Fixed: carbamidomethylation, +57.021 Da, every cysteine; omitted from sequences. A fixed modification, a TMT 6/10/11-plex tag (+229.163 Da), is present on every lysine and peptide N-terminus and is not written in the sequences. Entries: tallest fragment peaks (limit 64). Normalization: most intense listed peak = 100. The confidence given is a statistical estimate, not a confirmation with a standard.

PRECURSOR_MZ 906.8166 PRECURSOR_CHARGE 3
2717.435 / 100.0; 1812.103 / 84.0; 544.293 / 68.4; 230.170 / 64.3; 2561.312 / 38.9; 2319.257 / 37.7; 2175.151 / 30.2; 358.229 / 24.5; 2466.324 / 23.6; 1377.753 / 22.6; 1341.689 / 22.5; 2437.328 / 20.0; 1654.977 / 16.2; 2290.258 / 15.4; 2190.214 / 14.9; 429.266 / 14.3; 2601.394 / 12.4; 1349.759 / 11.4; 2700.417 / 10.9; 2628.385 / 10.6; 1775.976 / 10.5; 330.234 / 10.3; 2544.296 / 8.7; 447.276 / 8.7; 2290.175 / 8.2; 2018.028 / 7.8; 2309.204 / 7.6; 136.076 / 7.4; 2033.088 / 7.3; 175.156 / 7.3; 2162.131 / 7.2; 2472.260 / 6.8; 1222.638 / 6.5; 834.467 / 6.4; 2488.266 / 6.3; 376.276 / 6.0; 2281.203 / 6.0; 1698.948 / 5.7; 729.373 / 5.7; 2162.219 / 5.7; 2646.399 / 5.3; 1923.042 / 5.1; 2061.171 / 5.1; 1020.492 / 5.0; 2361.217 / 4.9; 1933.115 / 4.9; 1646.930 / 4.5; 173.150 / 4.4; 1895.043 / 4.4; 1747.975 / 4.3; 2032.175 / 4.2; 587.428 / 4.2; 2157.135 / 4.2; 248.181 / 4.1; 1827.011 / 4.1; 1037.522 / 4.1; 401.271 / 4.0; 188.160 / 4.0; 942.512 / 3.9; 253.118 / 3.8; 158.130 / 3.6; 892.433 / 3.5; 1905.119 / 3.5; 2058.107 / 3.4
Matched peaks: y2 at 253.118 | y9 at 1341.689 | y10 at 1698.948 | y11 at 1827.011 | y15 at 2175.151 | y16 at 2290.175 | y17 at 2361.217 | b1 at 358.229 | b2 at 429.266 | b3 at 544.293 | b6 at 729.373 | b7 at 892.433 | b8 at 1020.492 | b9 at 1377.753 | b12 at 1933.115 | b13 at 2061.171 | b14 at 2190.214 | b15 at 2319.257 | b16 at 2466.324 | y15-H2O at 2157.135 | a1 at 330.234 | a2 at 401.271 | a9 at 1349.759 | a12 at 1905.119 | a14 at 2162.219 | internal PTKQEE at 942.512 | imm. Y at 136.076 | intact tag at 230.170
Candidate: QAN[+0.9840]GGAYQKPTKQEEFYA
P(correct): 99%
Alternatives: none
PTMs: deamidation on N3; Calculated monoisotopic mass: 2717.4269 Da; Error: +0.4 ppm; Backbone bonds with an ion: 12 of 17; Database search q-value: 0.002; From protein: Syndecan-1 (SDC1, P18827); Protein positions: 293-310; Organism: Homo sapiens; Measured neutral mass: 2717.428 Da; Order not shown by the fragments: G4-A6, P10-K12, Y17-A18

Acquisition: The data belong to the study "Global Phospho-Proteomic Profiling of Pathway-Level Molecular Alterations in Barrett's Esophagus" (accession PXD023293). The sample comes from Homo sapiens. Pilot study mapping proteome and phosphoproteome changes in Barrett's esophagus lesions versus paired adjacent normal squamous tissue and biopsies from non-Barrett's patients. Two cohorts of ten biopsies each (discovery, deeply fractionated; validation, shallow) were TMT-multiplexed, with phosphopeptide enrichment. Sample details: material: esophageal biopsy; multiplexed: Barrett's esophagus, paired adjacent normal and non-Barrett's control biopsies. Digest: trypsin. Source instrument: Q Exactive HF-X. These are deconvoluted peaks, so an ion of higher charge, the precursor included, can appear at its 1+ m/z.